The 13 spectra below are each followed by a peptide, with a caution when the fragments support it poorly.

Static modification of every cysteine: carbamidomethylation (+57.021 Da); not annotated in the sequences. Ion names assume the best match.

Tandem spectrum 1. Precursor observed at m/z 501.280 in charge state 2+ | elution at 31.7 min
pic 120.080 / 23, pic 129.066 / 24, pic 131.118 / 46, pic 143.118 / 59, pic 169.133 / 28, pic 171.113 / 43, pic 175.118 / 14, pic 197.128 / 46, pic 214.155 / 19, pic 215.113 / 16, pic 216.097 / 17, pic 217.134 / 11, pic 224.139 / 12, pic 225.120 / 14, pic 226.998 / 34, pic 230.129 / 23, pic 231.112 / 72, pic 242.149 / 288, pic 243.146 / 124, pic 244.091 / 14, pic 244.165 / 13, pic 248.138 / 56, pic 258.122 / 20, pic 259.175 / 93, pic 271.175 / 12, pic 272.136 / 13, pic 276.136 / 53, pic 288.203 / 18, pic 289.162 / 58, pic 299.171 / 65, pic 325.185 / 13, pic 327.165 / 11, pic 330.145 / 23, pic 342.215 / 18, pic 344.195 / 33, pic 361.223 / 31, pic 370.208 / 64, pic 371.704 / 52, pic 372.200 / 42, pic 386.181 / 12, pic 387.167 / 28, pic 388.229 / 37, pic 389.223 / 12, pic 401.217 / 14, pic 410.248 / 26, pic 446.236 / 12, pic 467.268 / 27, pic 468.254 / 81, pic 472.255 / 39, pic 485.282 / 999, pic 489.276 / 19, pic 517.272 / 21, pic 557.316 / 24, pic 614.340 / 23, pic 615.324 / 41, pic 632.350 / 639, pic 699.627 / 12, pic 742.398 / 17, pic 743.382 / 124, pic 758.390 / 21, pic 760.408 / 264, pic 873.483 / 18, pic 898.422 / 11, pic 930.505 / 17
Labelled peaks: 175.118 y1 +R | 289.162 y2 +N | 517.272 y4 +DI | 760.408 y6 +SR | 873.483 y7 +I | 242.149 b2 +QI | 485.282 b4 +SR | 243.146 b4^2 | 272.136 y2-NH3 | 742.398 y6-H2O | 743.382 y6-NH3 | 371.704 y6-H2O^2 | 372.200 y6-NH3^2 | 224.139 b2-H2O | 225.120 b2-NH3 | 467.268 b4-H2O | 468.254 b4-NH3 | 214.155 a2
Likeliest peptide: QISRDINR
Confidence: 90%
Explained intensity: 53%; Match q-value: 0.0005; Neutral mass: 1000.545 Da

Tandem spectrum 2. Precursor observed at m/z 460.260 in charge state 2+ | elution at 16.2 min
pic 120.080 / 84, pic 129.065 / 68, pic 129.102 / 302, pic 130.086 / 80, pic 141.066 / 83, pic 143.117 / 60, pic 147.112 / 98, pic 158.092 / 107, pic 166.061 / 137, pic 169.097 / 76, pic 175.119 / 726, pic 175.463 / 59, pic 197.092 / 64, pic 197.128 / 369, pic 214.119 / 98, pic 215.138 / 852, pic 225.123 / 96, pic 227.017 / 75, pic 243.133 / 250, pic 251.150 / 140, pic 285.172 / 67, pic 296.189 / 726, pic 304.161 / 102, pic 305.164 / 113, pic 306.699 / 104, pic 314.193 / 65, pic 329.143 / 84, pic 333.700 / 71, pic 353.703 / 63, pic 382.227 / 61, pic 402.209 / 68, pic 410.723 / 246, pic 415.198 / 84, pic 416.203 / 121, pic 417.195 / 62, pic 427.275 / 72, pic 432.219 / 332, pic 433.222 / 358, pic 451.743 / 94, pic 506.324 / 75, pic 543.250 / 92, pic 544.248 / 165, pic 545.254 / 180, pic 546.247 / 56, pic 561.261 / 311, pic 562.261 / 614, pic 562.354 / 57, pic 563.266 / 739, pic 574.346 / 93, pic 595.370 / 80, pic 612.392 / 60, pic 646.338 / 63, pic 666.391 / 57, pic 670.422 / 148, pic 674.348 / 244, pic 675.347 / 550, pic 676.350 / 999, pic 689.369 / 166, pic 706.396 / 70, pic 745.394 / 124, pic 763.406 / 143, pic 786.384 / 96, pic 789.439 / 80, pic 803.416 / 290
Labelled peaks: 175.119 y1 +R | 296.189 y4^2 +FLR | 706.396 y5 +D | 353.703 y5^2 | 410.723 y6^2 +N | 214.119 b2 +VN | 329.143 b3 +D | 745.394 b6 +FLR | 158.092 y1-NH3 | 314.193 y2-NH3 | 427.275 y3-NH3 | 574.346 y4-NH3 | 689.369 y5-NH3 | 803.416 y6-NH3 | 402.209 y6-NH3^2 | 197.092 b2-NH3 | 451.743 p-NH3^2 | 120.080 imm. F
Likeliest peptide: VNDFLRR
Confidence: 90%
Explained intensity: 26%; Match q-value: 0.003; Neutral mass: 918.505 Da

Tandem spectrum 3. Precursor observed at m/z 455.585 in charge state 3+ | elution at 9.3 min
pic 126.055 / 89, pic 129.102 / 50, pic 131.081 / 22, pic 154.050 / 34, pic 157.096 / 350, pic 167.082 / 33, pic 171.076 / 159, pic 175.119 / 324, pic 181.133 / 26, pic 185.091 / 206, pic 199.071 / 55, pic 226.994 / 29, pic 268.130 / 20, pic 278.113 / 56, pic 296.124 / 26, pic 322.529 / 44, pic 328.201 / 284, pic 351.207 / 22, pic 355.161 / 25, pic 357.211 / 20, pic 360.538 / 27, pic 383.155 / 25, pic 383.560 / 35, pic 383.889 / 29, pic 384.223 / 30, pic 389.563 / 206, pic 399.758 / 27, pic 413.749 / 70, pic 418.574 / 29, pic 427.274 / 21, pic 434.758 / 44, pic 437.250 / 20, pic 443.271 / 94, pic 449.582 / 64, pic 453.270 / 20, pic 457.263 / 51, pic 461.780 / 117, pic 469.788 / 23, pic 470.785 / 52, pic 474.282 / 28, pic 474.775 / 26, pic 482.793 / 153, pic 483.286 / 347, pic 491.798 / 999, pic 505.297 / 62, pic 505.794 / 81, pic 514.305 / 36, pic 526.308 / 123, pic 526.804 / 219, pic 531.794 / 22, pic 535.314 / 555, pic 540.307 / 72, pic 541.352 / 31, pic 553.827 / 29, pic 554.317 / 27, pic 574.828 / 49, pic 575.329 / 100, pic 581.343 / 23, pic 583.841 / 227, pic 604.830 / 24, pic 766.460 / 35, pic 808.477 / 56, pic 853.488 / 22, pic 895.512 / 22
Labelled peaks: 175.119 y1 +R | 541.352 y4 +PIR | 399.758 y6^2 +TR | 443.271 y7^2 +S | 491.798 y8^2 +P | 535.314 y9^2 +S | 357.211 y9^3 | 583.841 y10^2 +P | 389.563 y10^3 | 418.574 y11^3 +S | 199.071 b2 +(-17.03)-QS | 296.124 b3 +P | 383.155 b4 +S | 427.274 y3-NH3 | 434.758 y7-NH3^2 | 482.793 y8-H2O^2 | 483.286 y8-NH3^2 | 526.308 y9-H2O^2 | 526.804 y9-NH3^2 | 575.329 y10-NH3^2 | 278.113 b3-H2O | 171.076 a2 | 268.130 a3 | 355.161 a4 | 449.582 p-H2O^3 | 157.096 int SP-CO | 167.082 int SP-H2O | 185.091 int SP
Likeliest peptide: (-17.03)-QSPSPSTRPIRR
Confidence: 99%
Explained intensity: 73%; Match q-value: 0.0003; Neutral mass: 1363.733 Da

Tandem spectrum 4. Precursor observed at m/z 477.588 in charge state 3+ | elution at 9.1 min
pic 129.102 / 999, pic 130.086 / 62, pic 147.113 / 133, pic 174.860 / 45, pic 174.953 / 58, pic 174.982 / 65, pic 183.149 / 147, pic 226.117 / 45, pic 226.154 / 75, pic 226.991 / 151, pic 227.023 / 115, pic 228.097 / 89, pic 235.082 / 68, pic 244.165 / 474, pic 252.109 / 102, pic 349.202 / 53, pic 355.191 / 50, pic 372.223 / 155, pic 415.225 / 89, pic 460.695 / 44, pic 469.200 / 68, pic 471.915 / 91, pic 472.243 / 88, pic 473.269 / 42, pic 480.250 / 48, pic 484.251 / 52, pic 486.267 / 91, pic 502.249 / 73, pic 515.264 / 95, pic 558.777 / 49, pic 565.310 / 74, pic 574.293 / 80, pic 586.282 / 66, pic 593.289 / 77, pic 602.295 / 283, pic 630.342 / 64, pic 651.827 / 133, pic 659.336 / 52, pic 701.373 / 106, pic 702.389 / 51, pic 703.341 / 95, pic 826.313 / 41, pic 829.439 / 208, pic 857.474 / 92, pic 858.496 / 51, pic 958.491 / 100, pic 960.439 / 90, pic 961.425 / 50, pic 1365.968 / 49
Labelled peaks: 147.113 y1 +K | 244.165 y2 +P | 502.249 y4 +EE | 630.342 y5 +K | 701.373 y6 +A | 829.439 y8 +GA | 415.225 y8^2 | 958.491 y9 +E | 515.264 y10^2 +A | 558.777 y11^2 +S | 602.295 y12^2 +S | 651.827 y13^2 +V | 473.269 b5 | 659.336 b7 +EG | 129.102 y1-H2O | 130.086 y1-NH3 | 226.154 y2-H2O | 355.191 y3-H2O | 593.289 y12-H2O^2 | 471.915 p-NH3^3
Likeliest peptide: KVSSAEGAAKEEPK
Confidence: 99%
Explained intensity: 59%; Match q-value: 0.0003; Neutral mass: 1429.742 Da

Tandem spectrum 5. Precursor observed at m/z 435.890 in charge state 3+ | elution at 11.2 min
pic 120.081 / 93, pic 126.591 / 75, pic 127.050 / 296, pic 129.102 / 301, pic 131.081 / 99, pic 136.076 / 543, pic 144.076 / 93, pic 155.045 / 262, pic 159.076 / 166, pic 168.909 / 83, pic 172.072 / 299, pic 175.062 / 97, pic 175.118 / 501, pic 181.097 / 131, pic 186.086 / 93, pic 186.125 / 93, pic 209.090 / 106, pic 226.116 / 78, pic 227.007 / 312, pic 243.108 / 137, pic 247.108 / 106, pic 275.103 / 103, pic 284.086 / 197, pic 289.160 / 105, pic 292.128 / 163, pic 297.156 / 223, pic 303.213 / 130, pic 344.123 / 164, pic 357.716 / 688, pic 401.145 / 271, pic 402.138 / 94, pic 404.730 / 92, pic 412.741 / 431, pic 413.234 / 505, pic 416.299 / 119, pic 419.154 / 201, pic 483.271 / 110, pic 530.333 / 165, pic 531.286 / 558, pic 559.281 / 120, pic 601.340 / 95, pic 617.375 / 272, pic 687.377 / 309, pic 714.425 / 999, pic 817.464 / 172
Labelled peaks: 175.118 y1 +R | 303.213 y2 +K | 416.299 y3 +I | 530.333 y4 +N | 617.375 y5 +S | 714.425 y6 +P | 357.716 y6^2 | 172.072 b2 +GN | 412.741 y7-H2O^2 | 413.234 y7-NH3^2 | 559.281 y9-NH3^2 | 155.045 b2-NH3 | 284.086 b3-NH3 | 144.076 a2 | 226.116 int QP | 292.128 int YQ | 136.076 imm. Y
Likeliest peptide: GNEYQPSNIKR
Confidence: 99%
Explained intensity: 54%; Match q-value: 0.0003; Neutral mass: 1304.648 Da

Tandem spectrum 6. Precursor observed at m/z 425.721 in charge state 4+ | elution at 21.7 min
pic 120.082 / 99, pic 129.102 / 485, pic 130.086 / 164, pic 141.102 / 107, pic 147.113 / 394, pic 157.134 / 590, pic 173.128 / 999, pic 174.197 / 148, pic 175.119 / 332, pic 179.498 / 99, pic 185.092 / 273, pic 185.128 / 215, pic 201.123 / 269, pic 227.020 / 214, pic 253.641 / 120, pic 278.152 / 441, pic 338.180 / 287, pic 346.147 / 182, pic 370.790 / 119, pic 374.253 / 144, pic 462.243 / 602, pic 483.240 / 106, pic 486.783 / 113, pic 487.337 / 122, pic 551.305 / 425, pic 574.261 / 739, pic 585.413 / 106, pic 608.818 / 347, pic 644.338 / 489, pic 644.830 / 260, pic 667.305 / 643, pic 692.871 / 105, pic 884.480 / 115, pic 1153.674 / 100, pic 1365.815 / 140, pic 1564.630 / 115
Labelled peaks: 175.119 y1 +R | 374.253 y3 +AK | 487.337 y4 +L | 486.783 y8^2 | 551.305 y9^2 +E | 608.818 y10^2 +D | 644.338 y11^2 +A | 692.871 y12^2 +P | 462.243 y12^3 | 201.123 b2 +SL | 173.128 a2
Likeliest peptide: SLDPADERDDVLAKR
Confidence: 99%
Explained intensity: 39%; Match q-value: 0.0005; Neutral mass: 1698.855 Da

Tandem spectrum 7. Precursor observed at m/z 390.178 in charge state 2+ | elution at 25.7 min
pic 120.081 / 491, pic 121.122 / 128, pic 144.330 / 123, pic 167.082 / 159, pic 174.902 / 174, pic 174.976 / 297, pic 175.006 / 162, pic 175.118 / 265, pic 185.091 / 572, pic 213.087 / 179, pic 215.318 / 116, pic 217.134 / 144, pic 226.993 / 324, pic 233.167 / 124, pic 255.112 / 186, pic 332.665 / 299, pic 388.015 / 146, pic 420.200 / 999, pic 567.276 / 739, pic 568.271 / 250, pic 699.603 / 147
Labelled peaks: 175.118 y1 +R | 420.200 y4 +GGM | 567.276 y5 +F | 332.665 y6^2 +P | 213.087 b2 +DP | 185.091 a2 | 120.081 imm. F
Likeliest peptide: DPFGGMR
Confidence: 98%
Explained intensity: 59%; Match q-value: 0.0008; Neutral mass: 778.341 Da

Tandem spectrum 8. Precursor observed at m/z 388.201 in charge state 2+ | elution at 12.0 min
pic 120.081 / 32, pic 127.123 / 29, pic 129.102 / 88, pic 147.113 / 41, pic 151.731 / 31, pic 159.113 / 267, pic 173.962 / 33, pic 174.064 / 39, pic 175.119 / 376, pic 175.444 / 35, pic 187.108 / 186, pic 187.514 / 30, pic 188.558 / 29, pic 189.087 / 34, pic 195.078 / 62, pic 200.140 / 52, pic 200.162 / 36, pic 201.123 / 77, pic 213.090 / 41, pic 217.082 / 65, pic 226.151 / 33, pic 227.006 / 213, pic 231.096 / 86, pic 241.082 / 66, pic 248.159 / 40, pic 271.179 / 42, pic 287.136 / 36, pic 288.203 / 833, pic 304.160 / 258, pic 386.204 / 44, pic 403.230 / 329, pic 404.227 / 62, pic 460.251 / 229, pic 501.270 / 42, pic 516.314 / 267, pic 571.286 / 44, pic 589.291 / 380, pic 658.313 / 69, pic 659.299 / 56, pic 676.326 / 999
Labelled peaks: 175.119 y1 +R | 288.203 y2 +L | 403.230 y3 +D | 460.251 y4 +G | 589.291 y5 +E | 676.326 y6 +S | 187.108 b2 +VS | 271.179 y2-NH3 | 386.204 y3-NH3 | 571.286 y5-H2O | 658.313 y6-H2O | 659.299 y6-NH3 | 159.113 a2 | 189.087 int SE-CO | 217.082 int SE
Likeliest peptide: VSEGDLR
Confidence: 99%
Explained intensity: 69%; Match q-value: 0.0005; Neutral mass: 774.387 Da

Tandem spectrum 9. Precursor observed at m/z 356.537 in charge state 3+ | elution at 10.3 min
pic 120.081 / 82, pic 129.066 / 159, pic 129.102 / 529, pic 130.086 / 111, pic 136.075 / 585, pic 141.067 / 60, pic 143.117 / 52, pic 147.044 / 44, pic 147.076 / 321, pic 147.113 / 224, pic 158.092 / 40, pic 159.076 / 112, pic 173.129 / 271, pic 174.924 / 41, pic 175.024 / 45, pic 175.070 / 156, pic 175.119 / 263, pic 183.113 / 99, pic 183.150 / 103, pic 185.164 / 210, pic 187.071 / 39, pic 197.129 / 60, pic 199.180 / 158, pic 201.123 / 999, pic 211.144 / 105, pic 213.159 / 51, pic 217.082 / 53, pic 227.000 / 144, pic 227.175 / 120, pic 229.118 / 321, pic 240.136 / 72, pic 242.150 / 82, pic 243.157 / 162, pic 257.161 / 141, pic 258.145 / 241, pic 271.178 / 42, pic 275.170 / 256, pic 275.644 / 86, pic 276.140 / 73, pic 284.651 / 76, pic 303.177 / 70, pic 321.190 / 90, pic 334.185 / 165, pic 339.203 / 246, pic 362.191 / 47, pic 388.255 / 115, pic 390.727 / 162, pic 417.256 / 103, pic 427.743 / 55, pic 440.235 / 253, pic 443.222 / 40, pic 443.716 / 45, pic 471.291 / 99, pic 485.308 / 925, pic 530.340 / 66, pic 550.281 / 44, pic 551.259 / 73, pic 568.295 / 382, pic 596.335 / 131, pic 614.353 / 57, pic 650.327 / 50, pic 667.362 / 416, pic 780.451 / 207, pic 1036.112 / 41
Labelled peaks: 175.119 y1 +R | 303.177 y2 +Q | 440.235 y3 +H | 568.295 y4 +Q | 284.651 y4^2 | 667.362 y5 +V | 334.185 y5^2 | 780.451 y6 +L | 390.727 y6^2 | 175.070 b2 +SS | 158.092 y1-NH3 | 550.281 y4-H2O | 276.140 y4-NH3^2 | 147.076 a2
Likeliest peptide: SSILVQHQR
Confidence: 99%
Explained intensity: 25%; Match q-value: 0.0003; Neutral mass: 1066.589 Da

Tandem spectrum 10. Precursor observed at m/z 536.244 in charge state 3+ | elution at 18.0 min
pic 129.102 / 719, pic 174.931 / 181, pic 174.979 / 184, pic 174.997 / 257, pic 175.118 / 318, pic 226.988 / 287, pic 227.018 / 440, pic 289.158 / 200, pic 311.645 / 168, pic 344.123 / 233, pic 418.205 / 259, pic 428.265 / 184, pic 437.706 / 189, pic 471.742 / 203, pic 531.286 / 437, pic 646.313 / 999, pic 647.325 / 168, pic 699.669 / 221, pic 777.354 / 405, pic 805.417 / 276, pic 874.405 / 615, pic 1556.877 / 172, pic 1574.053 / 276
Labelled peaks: 175.118 y1 +R | 289.158 y2 +N | 418.205 y3 +E | 531.286 y4 +L | 646.313 y5 +D | 777.354 y6 +M | 874.405 y7 +P | 437.706 y7^2
Likeliest peptide: MKSEEQPMDLENR
Confidence: 98%
Explained intensity: 46%; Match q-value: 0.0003; Neutral mass: 1605.710 Da

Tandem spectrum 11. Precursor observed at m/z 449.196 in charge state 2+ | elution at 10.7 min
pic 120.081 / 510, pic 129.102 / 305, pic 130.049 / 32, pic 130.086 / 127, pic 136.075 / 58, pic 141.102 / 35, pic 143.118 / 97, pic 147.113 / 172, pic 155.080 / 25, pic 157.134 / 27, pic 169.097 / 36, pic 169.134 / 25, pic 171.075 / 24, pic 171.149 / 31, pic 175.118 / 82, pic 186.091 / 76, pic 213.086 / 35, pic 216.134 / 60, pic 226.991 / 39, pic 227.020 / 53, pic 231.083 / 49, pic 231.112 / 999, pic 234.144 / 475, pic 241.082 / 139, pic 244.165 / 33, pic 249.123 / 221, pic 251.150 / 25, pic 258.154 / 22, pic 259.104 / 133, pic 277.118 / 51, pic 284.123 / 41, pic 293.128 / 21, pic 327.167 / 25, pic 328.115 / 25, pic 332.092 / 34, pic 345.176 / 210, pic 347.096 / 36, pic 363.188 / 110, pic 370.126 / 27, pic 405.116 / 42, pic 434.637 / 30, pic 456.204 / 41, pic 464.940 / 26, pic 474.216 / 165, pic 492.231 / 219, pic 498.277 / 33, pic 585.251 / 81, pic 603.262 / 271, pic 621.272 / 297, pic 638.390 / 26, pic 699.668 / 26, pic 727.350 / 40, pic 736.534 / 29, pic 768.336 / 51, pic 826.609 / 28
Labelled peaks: 147.113 y1 +K | 234.144 y2 +S | 363.188 y3 +E | 492.231 y4 +E | 621.272 y5 +E | 768.336 y6 +F | 277.118 b2 +EF | 129.102 y1-H2O | 130.086 y1-NH3 | 216.134 y2-H2O | 345.176 y3-H2O | 474.216 y4-H2O | 603.262 y5-H2O | 259.104 b2-H2O | 249.123 a2 | 120.081 imm. F
Likeliest peptide: EFEEESK
Confidence: 99%
Explained intensity: 57%; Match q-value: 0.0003; Neutral mass: 896.377 Da

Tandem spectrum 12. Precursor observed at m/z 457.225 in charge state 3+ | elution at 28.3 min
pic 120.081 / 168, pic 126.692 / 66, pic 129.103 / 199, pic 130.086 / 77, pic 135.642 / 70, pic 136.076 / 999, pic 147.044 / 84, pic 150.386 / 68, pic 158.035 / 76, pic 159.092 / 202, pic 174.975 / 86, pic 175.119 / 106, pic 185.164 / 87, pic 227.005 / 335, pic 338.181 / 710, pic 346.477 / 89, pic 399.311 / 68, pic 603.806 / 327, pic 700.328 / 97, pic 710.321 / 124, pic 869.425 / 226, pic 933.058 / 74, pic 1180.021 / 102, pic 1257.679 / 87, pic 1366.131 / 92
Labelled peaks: none made
Likeliest peptide: unknown
Neutral mass: 1368.653 Da

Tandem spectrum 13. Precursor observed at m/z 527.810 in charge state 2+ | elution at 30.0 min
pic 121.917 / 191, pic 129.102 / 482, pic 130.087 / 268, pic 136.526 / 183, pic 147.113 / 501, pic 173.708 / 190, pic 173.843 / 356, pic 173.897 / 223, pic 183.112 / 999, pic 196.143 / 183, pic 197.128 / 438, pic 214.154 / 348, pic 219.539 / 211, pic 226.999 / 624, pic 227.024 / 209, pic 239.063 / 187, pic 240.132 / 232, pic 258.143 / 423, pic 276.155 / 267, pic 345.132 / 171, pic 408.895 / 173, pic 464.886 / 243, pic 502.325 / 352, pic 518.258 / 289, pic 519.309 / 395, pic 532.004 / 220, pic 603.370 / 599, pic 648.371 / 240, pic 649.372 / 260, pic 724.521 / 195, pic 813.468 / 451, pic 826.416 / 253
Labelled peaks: none made
Likeliest peptide: unknown
Neutral mass: 1053.605 Da

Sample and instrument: Organism of origin: Homo sapiens. Experimental condition: treatment: bait: KAT6A-P300 fusion. Peptides were generated by digestion with trypsin. The instrument in this experiment was Orbitrap Exploris 480; ions were fragmented by HCD.